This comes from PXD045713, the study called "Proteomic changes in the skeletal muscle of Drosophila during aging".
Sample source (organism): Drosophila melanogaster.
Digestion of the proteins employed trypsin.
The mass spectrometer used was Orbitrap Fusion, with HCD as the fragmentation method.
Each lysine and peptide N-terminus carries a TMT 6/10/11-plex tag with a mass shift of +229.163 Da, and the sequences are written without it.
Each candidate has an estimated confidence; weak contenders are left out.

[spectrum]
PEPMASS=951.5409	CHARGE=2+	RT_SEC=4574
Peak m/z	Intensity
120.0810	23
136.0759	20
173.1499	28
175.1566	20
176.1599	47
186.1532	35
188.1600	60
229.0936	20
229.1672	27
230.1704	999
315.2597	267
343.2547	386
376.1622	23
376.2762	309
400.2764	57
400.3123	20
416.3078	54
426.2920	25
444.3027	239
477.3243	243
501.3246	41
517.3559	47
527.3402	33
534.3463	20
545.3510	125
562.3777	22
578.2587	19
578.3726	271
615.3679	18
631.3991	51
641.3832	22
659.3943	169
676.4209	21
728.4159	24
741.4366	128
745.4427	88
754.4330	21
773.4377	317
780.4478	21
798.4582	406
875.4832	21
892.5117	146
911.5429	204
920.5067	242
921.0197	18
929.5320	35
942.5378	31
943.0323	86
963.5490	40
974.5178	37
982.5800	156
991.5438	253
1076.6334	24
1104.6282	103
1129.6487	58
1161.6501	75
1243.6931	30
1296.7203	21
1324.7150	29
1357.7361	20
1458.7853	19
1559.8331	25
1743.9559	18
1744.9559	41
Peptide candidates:
1. LTTNNFALGYTTK, near certain
Mods: only the fixed ones
Formula: C81[13C]8H142N18[15N]2O25
Intensity explained: 91%
Bonds covered: 12 of 12
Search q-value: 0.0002
Organism: Drosophila melanogaster
Precursor neutral mass: 1901.067 Da
Stretches of unproven order: none
Peak assignments: y1 = 376.2762; y2 = 477.3243; y3 = 578.3726; y4 = 741.4366; y5 = 798.4582; y6 = 911.5429; y7 = 982.5800; y8 = 1129.6487; y9 = 1243.6931; y10 = 1357.7361; y11 = 1458.7853; y12 = 1559.8331; b1 = 343.2547; b2 = 444.3027; b3 = 545.3510; b4 = 659.3943; b5 = 773.4377; b6 = 920.5067; b7 = 991.5438; b8 = 1104.6282; b9 = 1161.6501; b10 = 1324.7150; y5-H2O = 780.4478; b2-H2O = 426.2920; b3-H2O = 527.3402; b4-H2O = 641.3832; b7-NH3 = 974.5178; a1 = 315.2597; a2 = 416.3078; a3 = 517.3559; a4 = 631.3991; a5 = 745.4427; a6 = 892.5117; a7 = 963.5490; a8 = 1076.6334; a10 = 1296.7203; parent-H2O++ = 942.5378; parent-NH3++ = 943.0323; int NN = 229.0936; int NNF = 376.1622; imm(F) = 120.0810; imm(Y) = 136.0759; tag ion = 230.1704